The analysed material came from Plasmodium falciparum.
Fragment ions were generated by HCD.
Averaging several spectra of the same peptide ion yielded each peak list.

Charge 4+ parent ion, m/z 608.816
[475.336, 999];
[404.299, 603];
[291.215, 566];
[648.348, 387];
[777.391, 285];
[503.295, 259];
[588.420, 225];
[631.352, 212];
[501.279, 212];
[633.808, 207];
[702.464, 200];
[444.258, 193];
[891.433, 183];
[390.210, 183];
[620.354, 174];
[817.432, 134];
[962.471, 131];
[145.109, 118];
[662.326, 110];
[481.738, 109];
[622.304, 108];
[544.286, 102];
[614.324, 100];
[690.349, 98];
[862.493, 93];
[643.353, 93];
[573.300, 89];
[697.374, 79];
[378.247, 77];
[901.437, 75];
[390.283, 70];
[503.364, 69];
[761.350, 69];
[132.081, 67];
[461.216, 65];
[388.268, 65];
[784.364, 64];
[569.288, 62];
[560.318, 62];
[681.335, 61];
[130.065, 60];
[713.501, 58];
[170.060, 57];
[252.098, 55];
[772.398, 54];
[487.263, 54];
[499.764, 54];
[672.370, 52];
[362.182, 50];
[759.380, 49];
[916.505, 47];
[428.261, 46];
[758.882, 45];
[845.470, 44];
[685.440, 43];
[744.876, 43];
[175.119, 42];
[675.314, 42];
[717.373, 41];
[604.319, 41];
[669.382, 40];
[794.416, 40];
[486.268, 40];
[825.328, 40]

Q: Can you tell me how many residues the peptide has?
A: The peptide has 20 residues.

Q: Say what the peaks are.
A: [(145.11, "tag ion"), (175.12, "y1"), (390.21, "y4"), (486.27, "y5-17"), (487.26, "b3"), (503.30, "y5"), (544.29, "b4"), (569.29, "b9^2+"), (604.32, "precursor-18^4+"), (614.32, "y6-17"), (631.35, "y6"), (633.81, "b10^2+"), (643.35, "b5"), (648.35, "y11^2+"), (690.35, "b11^2+"), (758.88, "b12^2+"), (759.38, "b12^2+ iso1"), (772.40, "b6"), (817.43, "y7"), (901.44, "b7"), (916.51, "y8")]

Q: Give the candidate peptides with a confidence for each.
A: (itraq4)-NVEGVEEVHELHVWQLAGSR, 0.99